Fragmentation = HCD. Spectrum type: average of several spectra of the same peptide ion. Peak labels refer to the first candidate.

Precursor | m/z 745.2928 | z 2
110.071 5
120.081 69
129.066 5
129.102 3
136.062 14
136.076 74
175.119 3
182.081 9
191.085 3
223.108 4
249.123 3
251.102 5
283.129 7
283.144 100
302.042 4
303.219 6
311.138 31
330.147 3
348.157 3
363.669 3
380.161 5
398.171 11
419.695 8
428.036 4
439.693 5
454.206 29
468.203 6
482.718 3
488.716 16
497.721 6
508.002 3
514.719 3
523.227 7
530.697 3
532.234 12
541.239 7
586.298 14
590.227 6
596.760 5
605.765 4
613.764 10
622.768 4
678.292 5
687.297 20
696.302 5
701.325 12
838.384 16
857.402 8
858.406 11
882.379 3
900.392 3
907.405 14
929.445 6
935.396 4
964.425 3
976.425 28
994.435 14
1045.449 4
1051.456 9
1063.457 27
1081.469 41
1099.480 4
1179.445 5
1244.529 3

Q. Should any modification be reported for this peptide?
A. Yes, the peptide has phosphorylation on S5.

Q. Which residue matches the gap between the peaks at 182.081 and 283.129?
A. The separation is 101.048, consistent with threonine (T) at residue mass 101.048.

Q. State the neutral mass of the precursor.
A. Take the m/z, subtract 1.00728, multiply what remains by 2, and you get 1488.571 Da.

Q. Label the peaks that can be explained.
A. 182.08 is y1 +Y, 283.13 is y2 +T, 586.30 is y4 +RF, 701.33 is y5 +D, 838.38 is y6 +H, 419.70 is y6^2, 1179.45 is y9 +SSS(+79.97), 590.23 is y9^2, 311.14 is b2 +FY, 398.17 is b3 +S, 530.70 is b8^2, 907.41 is y7-H3PO4, 454.21 is y7-H3PO4^2, 994.44 is y8-H3PO4, 497.72 is y8-H3PO4^2, 1081.47 is y9-H3PO4, 541.24 is y9-H3PO4^2, 1244.53 is y10-H3PO4, 622.77 is y10-H3PO4^2, 380.16 is b3-H2O, 605.77 is b10-H3PO4^2, 283.14 is a2, 696.30 is parent-H3PO4^2, 223.11 is internal YS-CO, 249.12 is internal FT, 251.10 is internal YS, 110.07 is H immonium, 120.08 is F immonium, 136.08 is Y immonium

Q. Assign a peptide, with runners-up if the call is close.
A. FYSSS(+79.97)HDRFTY
Reliability: fairly confident
Other contenders: nothing close

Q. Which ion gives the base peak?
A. That's a2 at m/z 283.144, in other words the first 2 residues (FY), charge 1+, minus CO.

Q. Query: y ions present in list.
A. y1, y2, y4, y5, y6 and y9.

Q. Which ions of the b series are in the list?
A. b2, b3 and b8.